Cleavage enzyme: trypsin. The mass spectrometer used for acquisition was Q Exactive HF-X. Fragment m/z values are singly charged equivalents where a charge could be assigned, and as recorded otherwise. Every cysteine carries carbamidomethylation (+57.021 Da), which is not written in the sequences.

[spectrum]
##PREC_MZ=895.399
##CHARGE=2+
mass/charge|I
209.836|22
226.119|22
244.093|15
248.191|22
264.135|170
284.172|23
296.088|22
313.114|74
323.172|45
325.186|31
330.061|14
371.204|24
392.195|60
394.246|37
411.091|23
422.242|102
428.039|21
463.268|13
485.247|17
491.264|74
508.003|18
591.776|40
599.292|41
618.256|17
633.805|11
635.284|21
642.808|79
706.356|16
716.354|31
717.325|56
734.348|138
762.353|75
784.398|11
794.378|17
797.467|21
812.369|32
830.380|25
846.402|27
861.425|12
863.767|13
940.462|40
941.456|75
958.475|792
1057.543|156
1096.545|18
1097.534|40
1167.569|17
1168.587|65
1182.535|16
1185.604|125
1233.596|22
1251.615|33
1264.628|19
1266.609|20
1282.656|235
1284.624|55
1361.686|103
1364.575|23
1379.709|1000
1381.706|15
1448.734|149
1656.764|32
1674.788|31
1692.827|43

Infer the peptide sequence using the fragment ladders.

The precursor appears at m/z 895.399 with charge 2+; its neutral mass is 1788.783 Da.

Take water plus a proton (19.018) as the start and read the y series from the C-terminus:
y2 284.172: +265.154 = a gap, perhaps H + K
y3 371.204: +87.032 = S
y4 485.247: +114.043 = N
y5 599.292: +114.045 = N
y6 762.353: +163.061 = Y
y7 861.425: +99.072 = V
y8 958.475: +97.050 = P
y9 1057.543: +99.068 = V
y10 1185.604: +128.061 = Q
y11 1282.656: +97.052 = P
y12 1379.709: +97.053 = P
MH+ - last y ion: 410.08 = a gap (residues unknown)

b-ion ladder, read starting at the N-terminus, from a single proton (1.007):
b2 244.093: +243.086 = a gap, perhaps D + Q, or E + N, or G + W
b3 411.091: +166.998 = S(+79.97)

The steps fix <243.086>S(ph)PPQVPVYNNS<265.154>, where a mass stands for residues that they leave open.

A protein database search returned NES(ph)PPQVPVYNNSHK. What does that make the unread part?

243.086: NE, 243.086 by calculation
265.154: HK, 265.154 by calculation
Its calculated mass is 1788.783 Da, and the precursor gives 1788.783.

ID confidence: secure
Peak annotations:
* 1379.71 = y12
* 958.48 = y8
* 1282.66 = y11
* 1057.54 = y9
* 1448.73 = y13-H3PO4
* 734.35 = b7-H3PO4
* 1185.60 = y10
* 1361.69 = y12-H2O
* 422.24 = internal PPQV
* 762.35 = y6
* 941.46 = y8-NH3
* 313.11 = b3-H3PO4
* 323.17 = internal PPQ
* 599.29 = y5
* 940.46 = y8-H2O
* 325.19 = internal PQV
* 371.20 = y3
* 284.17 = y2
* 411.09 = b3
* 226.12 = internal PQ
* 635.28 = b6-H3PO4
* 485.25 = y4
* 244.09 = b2
* 861.43 = y7